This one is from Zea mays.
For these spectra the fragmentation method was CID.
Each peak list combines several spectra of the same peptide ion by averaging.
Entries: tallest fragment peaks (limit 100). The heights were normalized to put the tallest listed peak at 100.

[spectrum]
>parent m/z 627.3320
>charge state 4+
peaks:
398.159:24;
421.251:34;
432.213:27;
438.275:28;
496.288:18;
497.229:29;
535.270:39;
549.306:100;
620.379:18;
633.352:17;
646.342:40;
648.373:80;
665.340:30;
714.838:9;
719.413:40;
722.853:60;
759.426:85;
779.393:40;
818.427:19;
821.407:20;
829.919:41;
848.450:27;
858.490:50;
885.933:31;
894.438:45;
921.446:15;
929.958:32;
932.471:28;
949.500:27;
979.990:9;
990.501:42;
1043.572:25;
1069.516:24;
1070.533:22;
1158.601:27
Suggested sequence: HGLLQVAETLDFLHNNAHLAHR - 99%
Elemental formula: C111H172N36O31
Calculated mass: 2505.2989 Da
Bonds covered: 13 of 21
Order not shown by the fragments: H1-L4, F12-L13, N16-A17, L19-R22
Assigned peaks: b4 = 421.25 | y4 = 496.29 | y9++ = 535.27 | b5 = 549.31 | a6 = 620.38 | y5 = 633.35 | b6 = 648.37 | y11++ = 665.34 | b7 = 719.41 | y12++ = 722.85 | y13++ = 779.39 | y7 = 818.43 | y14-NH3++ = 821.41 | y14++ = 829.92 | b8 = 848.45 | y15-NH3++ = 885.93 | y15++ = 894.44 | y16-NH3++ = 921.45 | y16++ = 929.96 | y8 = 932.47 | b9 = 949.50 | y9 = 1069.52 | y9 iso1 = 1070.53